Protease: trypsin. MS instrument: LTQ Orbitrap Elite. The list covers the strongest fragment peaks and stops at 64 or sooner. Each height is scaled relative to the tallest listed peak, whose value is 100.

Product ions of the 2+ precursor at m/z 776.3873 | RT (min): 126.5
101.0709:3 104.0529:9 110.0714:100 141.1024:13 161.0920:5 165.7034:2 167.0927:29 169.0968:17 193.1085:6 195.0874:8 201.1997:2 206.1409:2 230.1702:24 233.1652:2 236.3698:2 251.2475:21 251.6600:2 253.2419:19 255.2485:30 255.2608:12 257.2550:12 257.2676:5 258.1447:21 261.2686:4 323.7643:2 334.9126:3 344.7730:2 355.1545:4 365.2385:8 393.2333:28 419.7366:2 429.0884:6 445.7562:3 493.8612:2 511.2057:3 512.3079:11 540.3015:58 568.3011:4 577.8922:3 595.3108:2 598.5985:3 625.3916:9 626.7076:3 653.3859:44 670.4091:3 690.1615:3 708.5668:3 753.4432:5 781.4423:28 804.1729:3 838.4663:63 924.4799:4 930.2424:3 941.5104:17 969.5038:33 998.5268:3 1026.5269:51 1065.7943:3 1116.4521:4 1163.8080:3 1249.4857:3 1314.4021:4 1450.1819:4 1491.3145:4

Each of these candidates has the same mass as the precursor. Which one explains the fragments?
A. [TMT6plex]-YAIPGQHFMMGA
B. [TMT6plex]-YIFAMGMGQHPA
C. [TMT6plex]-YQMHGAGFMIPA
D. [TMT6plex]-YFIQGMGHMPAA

Result: D, [TMT6plex]-YFIQGMGHMPAA. Match counts for b and y ions: 1 for A, 2 for B, 1 for C and 9 for D.

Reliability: high, 99%
Fragment ions: 101.0709 imm. Q | 104.0529 imm. M | 110.0714 imm. H | 141.1024 internal PA-CO | 161.0920 y2+ | 167.0927 internal GH-CO | 169.0968 internal PA | 195.0874 internal GH | 230.1702 whole tag | 258.1447 y3+ | 365.2385 a1+ | 393.2333 b1+ | 512.3079 a2+ | 540.3015 b2+ | 625.3916 a3+ | 653.3859 b3+ | 781.4423 b4+ | 838.4663 b5+ | 941.5104 a6+ | 969.5038 b6+ | 998.5268 a7+ | 1026.5269 b7+